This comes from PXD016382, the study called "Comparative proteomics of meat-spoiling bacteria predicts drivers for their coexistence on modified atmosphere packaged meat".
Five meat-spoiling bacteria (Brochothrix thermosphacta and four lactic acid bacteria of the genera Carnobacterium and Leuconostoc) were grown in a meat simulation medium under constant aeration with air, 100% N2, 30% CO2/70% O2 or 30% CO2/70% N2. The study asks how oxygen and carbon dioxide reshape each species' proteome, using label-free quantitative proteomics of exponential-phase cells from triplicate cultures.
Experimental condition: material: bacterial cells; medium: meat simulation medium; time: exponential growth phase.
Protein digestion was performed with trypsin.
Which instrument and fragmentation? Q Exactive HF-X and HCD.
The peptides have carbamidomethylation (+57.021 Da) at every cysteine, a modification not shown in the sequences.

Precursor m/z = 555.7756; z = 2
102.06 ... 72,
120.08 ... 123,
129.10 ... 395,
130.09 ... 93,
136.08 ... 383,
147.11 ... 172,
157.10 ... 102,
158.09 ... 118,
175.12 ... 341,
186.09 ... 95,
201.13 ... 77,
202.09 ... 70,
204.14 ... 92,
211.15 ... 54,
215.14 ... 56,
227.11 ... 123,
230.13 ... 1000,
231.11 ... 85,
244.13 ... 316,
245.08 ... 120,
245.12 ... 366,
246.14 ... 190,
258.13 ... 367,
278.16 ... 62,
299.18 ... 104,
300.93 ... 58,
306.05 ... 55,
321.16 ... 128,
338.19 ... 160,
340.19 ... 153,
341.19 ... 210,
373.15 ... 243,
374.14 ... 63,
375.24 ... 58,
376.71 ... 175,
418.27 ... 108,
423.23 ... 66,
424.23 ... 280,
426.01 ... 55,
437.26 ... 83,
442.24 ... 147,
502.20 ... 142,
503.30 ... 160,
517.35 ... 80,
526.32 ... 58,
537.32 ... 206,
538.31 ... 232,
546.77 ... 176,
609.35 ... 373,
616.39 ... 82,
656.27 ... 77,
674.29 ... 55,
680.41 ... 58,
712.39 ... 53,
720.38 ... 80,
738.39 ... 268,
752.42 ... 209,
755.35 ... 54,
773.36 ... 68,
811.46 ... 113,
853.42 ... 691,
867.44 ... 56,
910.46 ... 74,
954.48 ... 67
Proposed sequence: unassigned
Precursor neutral mass: 1109.537 Da